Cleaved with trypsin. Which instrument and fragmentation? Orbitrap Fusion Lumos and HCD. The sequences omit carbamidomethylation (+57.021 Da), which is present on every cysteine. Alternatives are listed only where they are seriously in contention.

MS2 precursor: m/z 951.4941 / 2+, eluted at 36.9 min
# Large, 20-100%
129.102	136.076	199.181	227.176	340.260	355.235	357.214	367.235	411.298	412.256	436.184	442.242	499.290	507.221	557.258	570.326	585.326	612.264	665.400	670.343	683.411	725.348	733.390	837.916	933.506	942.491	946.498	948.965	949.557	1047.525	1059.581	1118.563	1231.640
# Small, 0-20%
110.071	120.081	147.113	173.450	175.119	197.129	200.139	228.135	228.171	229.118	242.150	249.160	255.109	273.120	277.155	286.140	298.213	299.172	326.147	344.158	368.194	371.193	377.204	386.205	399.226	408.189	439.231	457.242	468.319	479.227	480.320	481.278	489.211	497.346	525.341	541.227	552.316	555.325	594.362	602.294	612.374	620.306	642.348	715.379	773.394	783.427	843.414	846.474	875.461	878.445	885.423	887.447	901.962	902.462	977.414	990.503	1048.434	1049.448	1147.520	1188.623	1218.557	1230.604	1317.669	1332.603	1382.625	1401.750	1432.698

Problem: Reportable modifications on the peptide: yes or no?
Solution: No modifications to list.

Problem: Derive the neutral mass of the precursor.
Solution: First m/z − 1.00728, then × 2: 1900.974 Da.

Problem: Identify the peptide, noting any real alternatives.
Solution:
#1 VKEIDEELANLRDTEK (99%)

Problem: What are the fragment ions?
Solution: 129.10: y1-H2O, 357.21: b3, 946.50: y8, 837.92: y14++, 942.49: p-H2O++, 585.33: b5, 1059.58: y9, 228.17: b2, 1317.67: y11, 1432.70: y12, 147.11: y1, 878.45: b15++, 902.46: y15++ 13C, 875.46: y7, 773.39: y13++, 377.20: y3, 1188.62: y10, 901.96: y15++, 843.41: b7
Looks chimeric with: AAVEEGIIAGGGSAYIHASK, 2+, precursor 950.99. Ions: 242.15: b3, 371.19: b4, 442.24: y4, 555.33: y5, 557.26: b6, 670.34: b7, 783.43: b8, 990.50: y10, 1047.53: y11, 1118.56: y12, 1231.64: y13, 1401.75: y15